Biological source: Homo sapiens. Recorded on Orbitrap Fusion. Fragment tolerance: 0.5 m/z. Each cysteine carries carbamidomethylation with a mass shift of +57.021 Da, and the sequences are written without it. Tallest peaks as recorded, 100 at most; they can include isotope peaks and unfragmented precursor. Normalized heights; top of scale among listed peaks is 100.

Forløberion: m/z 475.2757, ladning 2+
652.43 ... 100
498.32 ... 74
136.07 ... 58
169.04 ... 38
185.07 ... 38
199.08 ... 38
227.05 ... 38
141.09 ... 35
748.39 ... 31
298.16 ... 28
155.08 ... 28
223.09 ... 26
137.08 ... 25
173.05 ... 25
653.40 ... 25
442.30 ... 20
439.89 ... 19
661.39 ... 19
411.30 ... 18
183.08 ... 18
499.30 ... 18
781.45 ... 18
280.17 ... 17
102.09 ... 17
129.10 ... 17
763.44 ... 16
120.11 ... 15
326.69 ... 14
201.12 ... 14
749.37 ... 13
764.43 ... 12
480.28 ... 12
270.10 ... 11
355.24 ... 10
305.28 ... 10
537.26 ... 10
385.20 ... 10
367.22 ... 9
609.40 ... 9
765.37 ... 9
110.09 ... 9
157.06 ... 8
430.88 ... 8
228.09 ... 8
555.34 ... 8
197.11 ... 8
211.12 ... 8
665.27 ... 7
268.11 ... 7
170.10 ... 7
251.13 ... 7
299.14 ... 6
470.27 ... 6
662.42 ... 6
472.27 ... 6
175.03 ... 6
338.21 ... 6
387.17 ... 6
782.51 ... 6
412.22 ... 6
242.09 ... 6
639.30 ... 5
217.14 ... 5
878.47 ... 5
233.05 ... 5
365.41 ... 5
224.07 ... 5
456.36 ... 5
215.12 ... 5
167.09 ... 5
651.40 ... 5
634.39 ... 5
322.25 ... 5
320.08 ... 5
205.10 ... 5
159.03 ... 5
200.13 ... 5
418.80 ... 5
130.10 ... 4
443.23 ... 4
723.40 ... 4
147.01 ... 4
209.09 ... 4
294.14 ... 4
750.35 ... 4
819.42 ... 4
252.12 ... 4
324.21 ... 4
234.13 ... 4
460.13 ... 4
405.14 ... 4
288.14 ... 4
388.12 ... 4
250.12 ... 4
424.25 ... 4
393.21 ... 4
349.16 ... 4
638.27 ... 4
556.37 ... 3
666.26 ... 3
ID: APEPLSSLK[Label:13C(6)15N(2)] (99%)
Modified residues: a heavy SILAC label on K9 | Intensity explained: 35% | Bonds covered: 7 of 8 | Protein's organism: Homo sapiens | Neutral mass: 948.537 Da | Order not fixed by the main ion series: S7-L8
Annotated peaks: 652.43 [y6], 169.04 [b2], 141.09 [a2], 298.16 [b3], 155.08 [y1], 653.40 [y6 isotope], 442.30 [y4], 439.89 [y8++], 781.45 [y7], 280.17 [b3-H2O], 763.44 [y7-H2O], 326.69 [y6++], 480.28 [a5], 270.10 [a3], 355.24 [y3], 367.22 [a4], 555.34 [y5], 338.21 [y3-NH3], 782.51 [y7 isotope], 878.47 [y8], 634.39 [y6-H2O], 443.23 [y4 isotope], 424.25 [y4-H2O], 556.37 [y5 isotope]